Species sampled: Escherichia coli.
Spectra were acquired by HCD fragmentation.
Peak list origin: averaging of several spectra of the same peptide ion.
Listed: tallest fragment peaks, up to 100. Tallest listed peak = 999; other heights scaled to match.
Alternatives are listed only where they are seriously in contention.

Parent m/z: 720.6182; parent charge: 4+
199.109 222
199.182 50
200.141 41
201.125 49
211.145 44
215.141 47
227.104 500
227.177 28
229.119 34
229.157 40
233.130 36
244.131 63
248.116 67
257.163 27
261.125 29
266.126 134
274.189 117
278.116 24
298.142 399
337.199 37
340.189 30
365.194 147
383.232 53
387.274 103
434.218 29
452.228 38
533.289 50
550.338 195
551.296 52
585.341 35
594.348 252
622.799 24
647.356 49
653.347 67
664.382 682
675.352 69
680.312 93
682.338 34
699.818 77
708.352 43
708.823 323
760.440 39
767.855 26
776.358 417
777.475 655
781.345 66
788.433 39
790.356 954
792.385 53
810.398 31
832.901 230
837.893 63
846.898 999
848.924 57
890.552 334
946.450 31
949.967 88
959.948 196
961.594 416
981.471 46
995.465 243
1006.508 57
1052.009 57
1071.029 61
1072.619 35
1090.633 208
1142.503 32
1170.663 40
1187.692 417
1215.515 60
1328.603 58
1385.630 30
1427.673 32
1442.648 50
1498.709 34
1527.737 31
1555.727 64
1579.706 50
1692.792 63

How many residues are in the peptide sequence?
25 amino acid residues.

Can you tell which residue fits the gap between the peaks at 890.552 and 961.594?
Between the peaks lies a gap of 71.042, matching alanine (A), for which the residue mass is 71.037.

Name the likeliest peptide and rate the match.
* HGAVSVMQYRDDGYLPEALLNYLVR - 0.99

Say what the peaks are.
846.898: b_15++ | 790.356: b_14++ | 664.382: y_5+ | 227.104: PE internal | 1187.692: y_10+ | 961.594: y_8+ | 298.142: PEA internal | 890.552: y_7+ | 708.823: b_13++ | 594.348: y_10++ | 995.465: b_18++ | 199.109: PE-CO internal | 1090.633: y_9+ | 959.948: b_17++ | 550.338: y_4+ | 365.194: b_4+ | 266.126: b_3+ | 274.189: y_2+ | 387.274: y_3+ | 680.312: b_12++ | 699.818: b_13-H2O++ | 248.116: b_3-H2O+ | 781.345: b_14-H2O++ | 837.893: b_15-H2O++ | 1692.792: b_15+ | 1052.009: b_19++ | 792.385: b_8-H2O+ | 551.296: b_6+ | 199.182: LL-CO internal | 533.289: b_6-H2O+ | 1579.706: b_14+ | 647.356: y_5-NH3+ | 211.145: LP internal | 1170.663: y_10-NH3+ | 760.440: y_6-NH3+ | 452.228: b_5+ | 337.199: a_4+ | 585.341: y_10-H2O++ | 1072.619: y_9-H2O+ | 682.338: b_7+ | 810.398: b_8+ | 340.189: LPE internal | 434.218: b_5-H2O+ | 227.177: LL internal | 257.163: y_2-NH3+ | 622.799: b_11++ | 278.116: NY internal

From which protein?
Glutamate--tRNA ligase (gltX, P04805), residues 242 to 266.

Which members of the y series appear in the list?
y2, y3, y4, y5, y7, y8, y9 and y10.

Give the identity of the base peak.
That's b_15++ at m/z 846.898, in other words the first 15 residues (HGAVSVMQYRDDGYL), charge 2+.

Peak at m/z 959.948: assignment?
What appears at m/z 959.948 is b_17++, namely the first 17 residues (HGAVSVMQYRDDGYLPE), charge 2+.